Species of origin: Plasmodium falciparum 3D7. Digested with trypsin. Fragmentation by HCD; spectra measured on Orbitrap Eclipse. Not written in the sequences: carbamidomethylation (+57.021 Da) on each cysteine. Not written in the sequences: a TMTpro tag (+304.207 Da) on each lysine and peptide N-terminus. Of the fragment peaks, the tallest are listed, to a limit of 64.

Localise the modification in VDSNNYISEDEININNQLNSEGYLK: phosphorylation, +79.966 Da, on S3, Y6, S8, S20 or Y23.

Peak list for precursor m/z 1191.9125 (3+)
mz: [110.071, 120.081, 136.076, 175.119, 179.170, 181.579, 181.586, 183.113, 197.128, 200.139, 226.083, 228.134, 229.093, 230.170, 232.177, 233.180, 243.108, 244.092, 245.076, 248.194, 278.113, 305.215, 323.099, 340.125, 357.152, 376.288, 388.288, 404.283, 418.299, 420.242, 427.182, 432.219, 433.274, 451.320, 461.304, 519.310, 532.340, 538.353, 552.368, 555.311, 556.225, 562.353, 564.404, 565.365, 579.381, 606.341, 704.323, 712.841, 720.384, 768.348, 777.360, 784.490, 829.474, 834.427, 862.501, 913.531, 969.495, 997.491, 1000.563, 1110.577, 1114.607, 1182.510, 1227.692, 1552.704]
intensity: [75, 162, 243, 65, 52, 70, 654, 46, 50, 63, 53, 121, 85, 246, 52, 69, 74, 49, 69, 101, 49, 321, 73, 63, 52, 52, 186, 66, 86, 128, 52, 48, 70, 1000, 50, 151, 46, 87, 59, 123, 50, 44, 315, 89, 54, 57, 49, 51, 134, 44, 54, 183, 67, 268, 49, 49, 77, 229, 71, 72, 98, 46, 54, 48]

On the basis of b6 at 997.491 and b7 at 1110.577, the site that fits is S8, not Y6. When tested against b4 at 720.384, b5 at 834.427 and b6 at 997.491, the placement at S8 holds and the placement at S3 does not. Supporting ion data: y6 at 1000.563, y7 at 1114.607 and y8 at 1227.692. Fit: S8, not S20. The modification lies on S8, hence VDSNNYIS(+79.97)EDEININNQLNSEGYLK.

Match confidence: secure, 99%
Peak assignments: 451.320 -> y1, 305.215 -> cleaved tag, 564.404 -> y2, 834.427 -> b5, 136.076 -> Y immonium, 997.491 -> b6, 784.490 -> y4, 519.310 -> b2, 720.384 -> b4, 228.134 -> int IN, 1114.607 -> y7, 229.093 -> int NN, 969.495 -> a6, 243.108 -> int NQ, 1110.577 -> b7, 1000.563 -> y6, 245.076 -> int ED, 404.283 -> b1, 200.139 -> int IN-CO, 606.341 -> b3, 1227.692 -> y8, 376.288 -> a1, 357.152 -> int NNQ, 278.113 -> int NY, 913.531 -> y5, 1552.704 -> b11-H3PO4